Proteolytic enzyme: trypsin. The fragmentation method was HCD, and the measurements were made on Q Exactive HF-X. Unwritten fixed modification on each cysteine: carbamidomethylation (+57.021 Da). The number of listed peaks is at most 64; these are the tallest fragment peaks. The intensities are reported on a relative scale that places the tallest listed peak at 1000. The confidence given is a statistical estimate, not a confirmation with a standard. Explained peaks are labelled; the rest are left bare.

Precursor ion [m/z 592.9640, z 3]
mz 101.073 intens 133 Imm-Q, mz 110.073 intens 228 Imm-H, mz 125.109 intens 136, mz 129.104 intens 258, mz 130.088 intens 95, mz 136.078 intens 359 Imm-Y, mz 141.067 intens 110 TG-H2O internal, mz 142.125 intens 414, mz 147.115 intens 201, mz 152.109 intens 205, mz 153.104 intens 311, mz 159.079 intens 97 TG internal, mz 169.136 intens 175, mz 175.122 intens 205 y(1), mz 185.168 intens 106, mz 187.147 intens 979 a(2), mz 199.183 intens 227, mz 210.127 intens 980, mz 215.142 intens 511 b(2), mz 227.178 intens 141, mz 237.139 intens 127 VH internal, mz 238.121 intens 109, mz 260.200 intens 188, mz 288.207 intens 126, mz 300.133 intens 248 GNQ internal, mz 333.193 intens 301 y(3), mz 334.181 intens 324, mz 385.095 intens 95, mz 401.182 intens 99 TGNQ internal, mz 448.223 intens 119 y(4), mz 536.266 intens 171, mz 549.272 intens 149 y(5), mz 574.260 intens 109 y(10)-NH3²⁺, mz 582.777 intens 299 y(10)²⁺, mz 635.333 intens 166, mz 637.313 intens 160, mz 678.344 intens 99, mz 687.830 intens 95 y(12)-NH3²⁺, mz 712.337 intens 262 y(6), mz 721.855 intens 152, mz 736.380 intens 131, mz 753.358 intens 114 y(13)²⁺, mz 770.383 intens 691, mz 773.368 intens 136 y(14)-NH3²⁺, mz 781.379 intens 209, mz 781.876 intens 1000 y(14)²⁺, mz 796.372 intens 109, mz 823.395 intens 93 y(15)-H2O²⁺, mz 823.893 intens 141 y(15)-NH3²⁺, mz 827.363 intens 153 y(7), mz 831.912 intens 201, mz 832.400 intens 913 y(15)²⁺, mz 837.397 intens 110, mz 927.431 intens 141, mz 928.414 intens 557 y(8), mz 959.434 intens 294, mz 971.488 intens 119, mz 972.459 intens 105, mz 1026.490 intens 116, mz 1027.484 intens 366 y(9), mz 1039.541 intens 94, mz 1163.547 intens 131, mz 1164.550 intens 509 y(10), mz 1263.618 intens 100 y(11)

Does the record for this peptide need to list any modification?
Yes, record deamidation on N13.

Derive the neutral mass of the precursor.
1775.870 Da. Working: subtract the proton mass 1.00728 from the m/z, then multiply by 3.

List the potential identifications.
LTGNQVHVTDYTN[+0.9840]ASR
Confidence: very high

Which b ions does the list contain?
b2.

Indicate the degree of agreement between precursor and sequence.
The error is +14.8 ppm, given a calculated m/z of 592.9552.

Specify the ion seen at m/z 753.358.
It is y(13)²⁺ at m/z 753.358: the last 13 residues (NQVHVTDYTNASR), charge 2+.